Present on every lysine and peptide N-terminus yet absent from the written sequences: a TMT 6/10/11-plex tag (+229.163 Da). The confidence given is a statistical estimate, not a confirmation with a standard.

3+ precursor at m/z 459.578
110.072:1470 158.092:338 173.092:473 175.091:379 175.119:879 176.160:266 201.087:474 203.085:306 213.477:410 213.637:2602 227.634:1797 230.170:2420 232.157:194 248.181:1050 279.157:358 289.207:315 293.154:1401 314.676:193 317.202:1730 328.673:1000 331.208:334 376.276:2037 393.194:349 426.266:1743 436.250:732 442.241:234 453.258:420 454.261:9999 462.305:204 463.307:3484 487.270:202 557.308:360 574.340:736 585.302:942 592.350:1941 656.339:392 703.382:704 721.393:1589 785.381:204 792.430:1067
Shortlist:
1) SHMAEESK [0.99]
Monoisotopic mass: 1375.7171 Da; Intensity explained: 84%; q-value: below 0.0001; Protein match: Thyroid hormone receptor interactor 10 (TRIP10, A0A3Q2HU88); Taxon: Equus caballus
Fragment ions:
110.072:1470 [H immonium] 158.092:338 [unassigned] 173.092:473 [AE-CO internal] 175.091:379 [MA-CO internal] 175.119:879 [unassigned] 176.160:266 [unassigned] 201.087:474 [AE internal] 203.085:306 [MA internal] 213.477:410 [unassigned] 213.637:2602 [unassigned] 227.634:1797 [b2++] 230.170:2420 [intact tag] 232.157:194 [y2++] 248.181:1050 [unassigned] 279.157:358 [unassigned] 289.207:315 [a1+] 293.154:1401 [b3++] 314.676:193 [unassigned] 317.202:1730 [b1+] 328.673:1000 [b4++] 331.208:334 [unassigned] 376.276:2037 [y1+] 393.194:349 [b5++] 426.266:1743 [a2+] 436.250:732 [b2-H2O+] 442.241:234 [unassigned] 453.258:420 [unassigned] 454.261:9999 [b2+] 462.305:204 [unassigned] 463.307:3484 [y2+] 487.270:202 [unassigned] 557.308:360 [a3+] 574.340:736 [y3-H2O+] 585.302:942 [b3+] 592.350:1941 [y3+] 656.339:392 [b4+] 703.382:704 [y4-H2O+] 721.393:1589 [y4+] 785.381:204 [b5+] 792.430:1067 [y5+]

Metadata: The sample material stems from Equus caballus. Sample conditions: strain: Warmblood; material: gluteus medius muscle; mixed groups: myofibrillar myopathy and control horses in one TMT10 set; extract: RIPA buffer protein extract, tryptic peptides. Cleavage enzyme: trypsin. Instrument for these spectra: Q Exactive HF.